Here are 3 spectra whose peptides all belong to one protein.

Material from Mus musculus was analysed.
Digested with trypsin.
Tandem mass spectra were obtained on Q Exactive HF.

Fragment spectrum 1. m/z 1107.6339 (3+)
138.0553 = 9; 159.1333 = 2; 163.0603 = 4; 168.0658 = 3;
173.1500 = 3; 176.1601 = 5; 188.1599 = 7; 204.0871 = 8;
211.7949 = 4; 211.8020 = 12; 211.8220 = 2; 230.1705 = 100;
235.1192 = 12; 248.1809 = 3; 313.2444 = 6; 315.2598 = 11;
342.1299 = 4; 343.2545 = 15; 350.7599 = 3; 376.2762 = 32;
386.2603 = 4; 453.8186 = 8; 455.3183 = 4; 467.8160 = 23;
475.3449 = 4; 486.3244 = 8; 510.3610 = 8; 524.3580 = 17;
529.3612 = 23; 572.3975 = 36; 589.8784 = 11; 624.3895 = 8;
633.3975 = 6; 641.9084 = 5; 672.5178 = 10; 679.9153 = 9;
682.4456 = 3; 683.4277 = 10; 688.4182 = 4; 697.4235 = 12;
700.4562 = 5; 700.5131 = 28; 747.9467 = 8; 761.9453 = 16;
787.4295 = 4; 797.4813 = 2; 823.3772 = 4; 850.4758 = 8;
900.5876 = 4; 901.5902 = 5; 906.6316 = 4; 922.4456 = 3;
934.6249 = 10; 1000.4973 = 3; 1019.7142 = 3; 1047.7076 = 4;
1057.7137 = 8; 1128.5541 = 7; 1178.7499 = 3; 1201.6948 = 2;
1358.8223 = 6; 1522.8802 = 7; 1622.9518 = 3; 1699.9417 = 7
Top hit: (tmt)-IK(tmt)PHLMSQEVPEDWDK(tmt)QPVK(tmt) (99%)
Ion assignments:
138.0553 = 9 ?; 159.1333 = 2 ?; 163.0603 = 4 ?; 168.0658 = 3 ?;
173.1500 = 3 ?; 176.1601 = 5 ?; 188.1599 = 7 ?; 204.0871 = 8 ?;
211.7949 = 4 ?; 211.8020 = 12 ?; 211.8220 = 2 ?; 230.1705 = 100 cleaved tag;
235.1192 = 12 int. PH; 248.1809 = 3 ?; 313.2444 = 6 ?; 315.2598 = 11 a1;
342.1299 = 4 int. PED; 343.2545 = 15 b1; 350.7599 = 3 b2^2; 376.2762 = 32 y1;
386.2603 = 4 ?; 453.8186 = 8 ?; 455.3183 = 4 int. K(tmt)P; 467.8160 = 23 b4^2;
475.3449 = 4 y2; 486.3244 = 8 int. K(tmt)Q; 510.3610 = 8 ?; 524.3580 = 17 b5^2;
529.3612 = 23 y5^2; 572.3975 = 36 y3; 589.8784 = 11 b6^2; 624.3895 = 8 b7-H2O^2;
633.3975 = 6 b7^2; 641.9084 = 5 ?; 672.5178 = 10 a2; 679.9153 = 9 y7^2;
682.4456 = 3 y4-H2O; 683.4277 = 10 y4-NH3; 688.4182 = 4 b8-H2O^2; 697.4235 = 12 b8^2;
700.4562 = 5 y4; 700.5131 = 28 b2; 747.9467 = 8 ?; 761.9453 = 16 b9^2;
787.4295 = 4 int. WDK(tmt)Q; 797.4813 = 2 ?; 823.3772 = 4 ?; 850.4758 = 8 y10^2;
900.5876 = 4 ?; 901.5902 = 5 ?; 906.6316 = 4 a4; 922.4456 = 3 ?;
934.6249 = 10 b4; 1000.4973 = 3 int. PEDWDK(tmt); 1019.7142 = 3 a5; 1047.7076 = 4 b5;
1057.7137 = 8 y5; 1128.5541 = 7 ?; 1178.7499 = 3 b6; 1201.6948 = 2 ?;
1358.8223 = 6 y7; 1522.8802 = 7 b9; 1622.9518 = 3 ?; 1699.9417 = 7 y10

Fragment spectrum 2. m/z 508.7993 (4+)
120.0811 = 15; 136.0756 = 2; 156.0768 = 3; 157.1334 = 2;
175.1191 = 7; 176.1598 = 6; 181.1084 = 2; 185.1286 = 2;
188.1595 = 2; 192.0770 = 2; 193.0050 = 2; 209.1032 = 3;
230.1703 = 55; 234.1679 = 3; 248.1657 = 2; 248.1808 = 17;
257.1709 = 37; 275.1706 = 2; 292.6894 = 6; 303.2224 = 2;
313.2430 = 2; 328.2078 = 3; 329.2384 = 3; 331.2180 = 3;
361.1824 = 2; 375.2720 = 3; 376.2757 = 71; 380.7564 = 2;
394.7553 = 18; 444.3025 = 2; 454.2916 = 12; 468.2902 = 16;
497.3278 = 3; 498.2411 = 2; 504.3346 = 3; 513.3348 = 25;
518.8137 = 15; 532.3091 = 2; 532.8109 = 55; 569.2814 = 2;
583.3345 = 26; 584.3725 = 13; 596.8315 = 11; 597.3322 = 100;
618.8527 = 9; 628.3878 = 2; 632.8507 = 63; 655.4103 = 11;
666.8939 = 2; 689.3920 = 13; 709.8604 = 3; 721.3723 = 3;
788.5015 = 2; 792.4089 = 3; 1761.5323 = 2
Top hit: (tmt)-K(tmt)SNFEEALAAHK(tmt) (99%)
Ion assignments:
120.0811 = 15 imm(F); 136.0756 = 2 ?; 156.0768 = 3 ?; 157.1334 = 2 int. AL-CO;
175.1191 = 7 ?; 176.1598 = 6 ?; 181.1084 = 2 int. AH-CO; 185.1286 = 2 int. AL;
188.1595 = 2 ?; 192.0770 = 2 ?; 193.0050 = 2 ?; 209.1032 = 3 int. AH;
230.1703 = 55 cleaved tag; 234.1679 = 3 ?; 248.1657 = 2 ?; 248.1808 = 17 ?;
257.1709 = 37 y2^2; 275.1706 = 2 ?; 292.6894 = 6 y3^2; 303.2224 = 2 ?;
313.2430 = 2 ?; 328.2078 = 3 y4^2; 329.2384 = 3 ?; 331.2180 = 3 ?;
361.1824 = 2 ?; 375.2720 = 3 ?; 376.2757 = 71 y1; 380.7564 = 2 ?;
394.7553 = 18 b3^2; 444.3025 = 2 ?; 454.2916 = 12 ?; 468.2902 = 16 b4^2;
497.3278 = 3 ?; 498.2411 = 2 ?; 504.3346 = 3 ?; 513.3348 = 25 y2;
518.8137 = 15 ?; 532.3091 = 2 ?; 532.8109 = 55 b5^2; 569.2814 = 2 ?;
583.3345 = 26 ?; 584.3725 = 13 y3; 596.8315 = 11 ?; 597.3322 = 100 b6^2;
618.8527 = 9 ?; 628.3878 = 2 ?; 632.8507 = 63 b7^2; 655.4103 = 11 y4;
666.8939 = 2 ?; 689.3920 = 13 b8^2; 709.8604 = 3 ?; 721.3723 = 3 ?;
788.5015 = 2 b3; 792.4089 = 3 ?; 1761.5323 = 2 ?

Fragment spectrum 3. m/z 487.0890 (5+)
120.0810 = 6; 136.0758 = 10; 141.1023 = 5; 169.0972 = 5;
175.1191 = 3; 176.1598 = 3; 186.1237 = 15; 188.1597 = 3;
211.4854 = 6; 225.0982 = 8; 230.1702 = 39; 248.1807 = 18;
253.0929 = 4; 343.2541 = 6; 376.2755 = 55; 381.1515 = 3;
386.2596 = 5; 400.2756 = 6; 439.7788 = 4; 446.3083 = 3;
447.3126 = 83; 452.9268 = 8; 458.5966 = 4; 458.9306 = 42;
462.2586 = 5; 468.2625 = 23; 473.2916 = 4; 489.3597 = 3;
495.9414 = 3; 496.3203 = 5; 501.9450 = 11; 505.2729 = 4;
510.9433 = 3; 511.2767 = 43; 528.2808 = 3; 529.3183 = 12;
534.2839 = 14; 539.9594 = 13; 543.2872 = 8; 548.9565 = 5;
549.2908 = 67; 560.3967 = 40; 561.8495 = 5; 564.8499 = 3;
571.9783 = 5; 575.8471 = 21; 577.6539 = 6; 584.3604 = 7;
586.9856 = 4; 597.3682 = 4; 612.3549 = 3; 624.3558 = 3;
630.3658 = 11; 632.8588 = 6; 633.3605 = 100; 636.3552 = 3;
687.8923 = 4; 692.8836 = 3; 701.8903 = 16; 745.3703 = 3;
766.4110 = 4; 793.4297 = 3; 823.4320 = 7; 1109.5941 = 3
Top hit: (tmt)-LGETYK(tmt)DHENIIIAK(tmt) (99%)
Ion assignments:
120.0810 = 6 ?; 136.0758 = 10 imm(Y); 141.1023 = 5 ?; 169.0972 = 5 ?;
175.1191 = 3 ?; 176.1598 = 3 ?; 186.1237 = 15 ?; 188.1597 = 3 ?;
211.4854 = 6 ?; 225.0982 = 8 int. DH-CO; 230.1702 = 39 cleaved tag; 248.1807 = 18 ?;
253.0929 = 4 int. DH; 343.2541 = 6 b1; 376.2755 = 55 y1; 381.1515 = 3 int. HEN;
386.2596 = 5 ?; 400.2756 = 6 b2; 439.7788 = 4 ?; 446.3083 = 3 ?;
447.3126 = 83 y2; 452.9268 = 8 ?; 458.5966 = 4 ?; 458.9306 = 42 ?;
462.2586 = 5 ?; 468.2625 = 23 b8^3; 473.2916 = 4 int. K(tmt)D; 489.3597 = 3 ?;
495.9414 = 3 ?; 496.3203 = 5 ?; 501.9450 = 11 ?; 505.2729 = 4 ?;
510.9433 = 3 ?; 511.2767 = 43 b9^3; 528.2808 = 3 ?; 529.3183 = 12 b3;
534.2839 = 14 ?; 539.9594 = 13 ?; 543.2872 = 8 ?; 548.9565 = 5 ?;
549.2908 = 67 b10^3; 560.3967 = 40 y3; 561.8495 = 5 ?; 564.8499 = 3 ?;
571.9783 = 5 ?; 575.8471 = 21 b6^2; 577.6539 = 6 ?; 584.3604 = 7 ?;
586.9856 = 4 b11^3; 597.3682 = 4 ?; 612.3549 = 3 b4-H2O; 624.3558 = 3 b7-H2O^2;
630.3658 = 11 b4; 632.8588 = 6 y9-NH3^2; 633.3605 = 100 b7^2; 636.3552 = 3 int. YK(tmt)D;
687.8923 = 4 ?; 692.8836 = 3 b8-H2O^2; 701.8903 = 16 b8^2; 745.3703 = 3 ?;
766.4110 = 4 b9^2; 793.4297 = 3 b5; 823.4320 = 7 b10^2; 1109.5941 = 3 ?

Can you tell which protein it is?
Protein disulfide-isomerase (P4hb, P09103).

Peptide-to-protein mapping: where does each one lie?
KSNFEEALAAHK (33-44), IKPHLMSQEVPEDWDKQPVK (353-372), LGETYKDHENIIIAK (412-426).

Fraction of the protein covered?
47 of 509 amino acid residues (9%).